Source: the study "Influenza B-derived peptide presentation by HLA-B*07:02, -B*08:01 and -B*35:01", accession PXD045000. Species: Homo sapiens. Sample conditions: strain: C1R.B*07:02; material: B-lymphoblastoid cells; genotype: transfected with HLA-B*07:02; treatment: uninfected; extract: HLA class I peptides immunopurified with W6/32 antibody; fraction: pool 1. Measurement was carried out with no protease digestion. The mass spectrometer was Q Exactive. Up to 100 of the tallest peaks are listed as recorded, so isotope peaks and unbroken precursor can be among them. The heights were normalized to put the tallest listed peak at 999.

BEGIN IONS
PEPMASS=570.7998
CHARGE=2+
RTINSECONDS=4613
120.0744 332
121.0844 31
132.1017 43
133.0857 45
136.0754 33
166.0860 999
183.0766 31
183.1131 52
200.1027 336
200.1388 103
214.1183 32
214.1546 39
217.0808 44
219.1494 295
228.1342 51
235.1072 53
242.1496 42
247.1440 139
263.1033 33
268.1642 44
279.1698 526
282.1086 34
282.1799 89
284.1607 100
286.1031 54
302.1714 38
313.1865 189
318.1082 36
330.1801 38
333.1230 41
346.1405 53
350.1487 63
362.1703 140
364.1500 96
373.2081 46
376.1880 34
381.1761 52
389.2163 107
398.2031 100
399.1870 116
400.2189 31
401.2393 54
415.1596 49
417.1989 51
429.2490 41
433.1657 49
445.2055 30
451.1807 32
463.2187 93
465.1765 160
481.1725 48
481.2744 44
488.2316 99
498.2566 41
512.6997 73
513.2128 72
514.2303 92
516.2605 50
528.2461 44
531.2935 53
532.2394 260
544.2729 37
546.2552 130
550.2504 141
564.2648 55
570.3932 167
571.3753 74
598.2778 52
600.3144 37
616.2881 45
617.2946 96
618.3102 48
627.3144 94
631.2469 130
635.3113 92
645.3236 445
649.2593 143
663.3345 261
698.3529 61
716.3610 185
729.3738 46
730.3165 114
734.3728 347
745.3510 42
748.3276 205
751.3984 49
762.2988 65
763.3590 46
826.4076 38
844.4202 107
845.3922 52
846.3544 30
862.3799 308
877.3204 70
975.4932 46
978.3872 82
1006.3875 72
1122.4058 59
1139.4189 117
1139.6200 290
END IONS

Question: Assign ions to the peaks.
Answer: y1 +F (166.0860); y2 +L (279.1698); b2 +VF (247.1440); b3 +D (362.1703); b4 +T (463.2187); b5 +S (550.2504); b6 +I (663.3345); b7 +A (734.3728); y3-H2O (389.2163); b4-H2O (445.2055); b5-H2O (532.2394); b6-H2O (645.3236); b7-H2O (716.3610); b8-H2O (844.4202); a2 (219.1494); internal TSI-H2O (284.1607); internal TSI (302.1714); internal IAQ (313.1865); internal FDT-H2O (346.1405); internal FDT (364.1500); internal TSIA (373.2081); internal SIAQ (400.2189); internal DTSI (417.1989); internal FDTS (451.1807)

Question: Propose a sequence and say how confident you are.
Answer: {"VFDTSIAQLF": "99%"}